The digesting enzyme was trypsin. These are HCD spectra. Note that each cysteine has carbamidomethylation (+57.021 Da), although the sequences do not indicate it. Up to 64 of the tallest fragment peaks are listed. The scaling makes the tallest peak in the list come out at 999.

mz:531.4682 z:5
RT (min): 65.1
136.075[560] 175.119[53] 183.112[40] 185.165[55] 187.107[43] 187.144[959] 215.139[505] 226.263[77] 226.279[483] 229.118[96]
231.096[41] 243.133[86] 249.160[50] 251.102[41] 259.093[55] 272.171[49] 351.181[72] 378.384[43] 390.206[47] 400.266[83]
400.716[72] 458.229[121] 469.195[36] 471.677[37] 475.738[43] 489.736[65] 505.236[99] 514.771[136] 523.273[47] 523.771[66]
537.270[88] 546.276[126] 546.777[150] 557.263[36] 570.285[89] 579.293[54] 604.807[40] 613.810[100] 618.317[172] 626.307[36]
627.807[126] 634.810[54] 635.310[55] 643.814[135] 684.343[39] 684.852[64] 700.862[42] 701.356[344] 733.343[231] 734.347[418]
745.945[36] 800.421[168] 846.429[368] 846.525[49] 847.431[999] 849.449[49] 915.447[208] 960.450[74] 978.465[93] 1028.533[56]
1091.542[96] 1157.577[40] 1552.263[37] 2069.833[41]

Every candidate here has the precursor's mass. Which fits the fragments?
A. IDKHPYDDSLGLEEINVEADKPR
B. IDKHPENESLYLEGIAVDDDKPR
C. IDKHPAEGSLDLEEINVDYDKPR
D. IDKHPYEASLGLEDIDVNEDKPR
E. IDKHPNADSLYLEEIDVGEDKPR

Option E, IDKHPNADSLYLEEIDVGEDKPR.

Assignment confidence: 0.99
Peak labels:
- 175.12: y1 +R
- 272.17: y2 +P
- 400.27: y3 +K
- 701.36: y6 +GED
- 351.18: y6++
- 800.42: y7 +V
- 400.72: y7++
- 915.45: y8 +D
- 458.23: y8++
- 1028.53: y9 +I
- 514.77: y9++
- 1157.58: y10 +E
- 579.29: y10++
- 643.81: y11++ +E
- 229.12: b2 +ID
- 978.47: b9
- 489.74: b9++
- 1091.54: b10 +L
- 546.28: b10++
- 627.81: b11++ +Y
- 684.34: b12++ +L
- 570.29: y10-H2O++
- 634.81: y11-H2O++
- 960.45: b9-H2O
- 537.27: b10-H2O++
- 136.08: imm. Y
- 546.78: b10++ isotope
- 635.31: y11-H2O++ isotope